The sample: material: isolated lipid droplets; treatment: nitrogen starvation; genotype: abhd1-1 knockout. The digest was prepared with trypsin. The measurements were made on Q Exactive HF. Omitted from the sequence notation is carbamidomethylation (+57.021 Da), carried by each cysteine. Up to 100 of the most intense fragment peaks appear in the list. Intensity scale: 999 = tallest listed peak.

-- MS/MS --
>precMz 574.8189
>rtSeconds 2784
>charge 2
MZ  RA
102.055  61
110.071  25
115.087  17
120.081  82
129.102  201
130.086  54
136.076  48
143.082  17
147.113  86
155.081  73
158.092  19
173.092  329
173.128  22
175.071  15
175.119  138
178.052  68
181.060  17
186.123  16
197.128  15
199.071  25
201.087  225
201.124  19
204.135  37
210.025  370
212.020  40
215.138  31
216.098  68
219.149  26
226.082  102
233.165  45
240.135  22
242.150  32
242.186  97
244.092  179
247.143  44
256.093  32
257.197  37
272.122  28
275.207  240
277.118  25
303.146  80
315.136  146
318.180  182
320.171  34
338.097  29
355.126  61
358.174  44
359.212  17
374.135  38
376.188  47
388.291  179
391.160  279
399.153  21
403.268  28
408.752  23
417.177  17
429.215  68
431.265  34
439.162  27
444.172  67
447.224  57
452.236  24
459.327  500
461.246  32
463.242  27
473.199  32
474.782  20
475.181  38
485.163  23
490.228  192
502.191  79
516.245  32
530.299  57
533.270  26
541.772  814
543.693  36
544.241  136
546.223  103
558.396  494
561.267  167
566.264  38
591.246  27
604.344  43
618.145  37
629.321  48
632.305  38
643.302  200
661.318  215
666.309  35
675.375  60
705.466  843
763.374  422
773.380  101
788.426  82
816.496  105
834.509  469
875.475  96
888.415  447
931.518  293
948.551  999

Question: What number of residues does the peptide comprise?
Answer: 10 residues long.

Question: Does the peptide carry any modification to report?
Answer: The answer is no.

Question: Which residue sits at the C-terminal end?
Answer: Lysine, K.

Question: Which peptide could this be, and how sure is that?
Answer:
1. AENEFVALKK (99%)

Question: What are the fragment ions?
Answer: y1 at 147.113 | y2 at 275.207 | y3 at 388.291 | y4 at 459.327 | y5 at 558.396 | y6 at 705.466 | y7 at 834.509 | y8 at 948.551 | y8^2+ at 474.782 | b2 at 201.087 | b4 at 444.172 | b5 at 591.246 | y1-H2O at 129.102 | y1-NH3 at 130.086 | y2-H2O at 257.197 | y7-H2O at 816.496 | y7-H2O^2+ at 408.752 | y8-NH3 at 931.518 | y9-H2O^2+ at 530.299 | a2 at 173.092 | internal EN-CO at 216.098 | internal FV-CO at 219.149 | internal EN-H2O at 226.082 | internal LK at 242.186 | internal EN at 244.092 | internal FV at 247.143 | internal EF at 277.118 | internal FVA at 318.180 | internal EFV-H2O at 358.174 | internal EFV at 376.188 | internal NEF at 391.160 | internal FVAL at 431.265 | internal EFVA at 447.224 | internal NEFV at 490.228 | Imm-E at 102.055 | Imm-F at 120.081

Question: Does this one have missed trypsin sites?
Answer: 1, located after K9.

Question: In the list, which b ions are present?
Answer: b2, b4 and b5.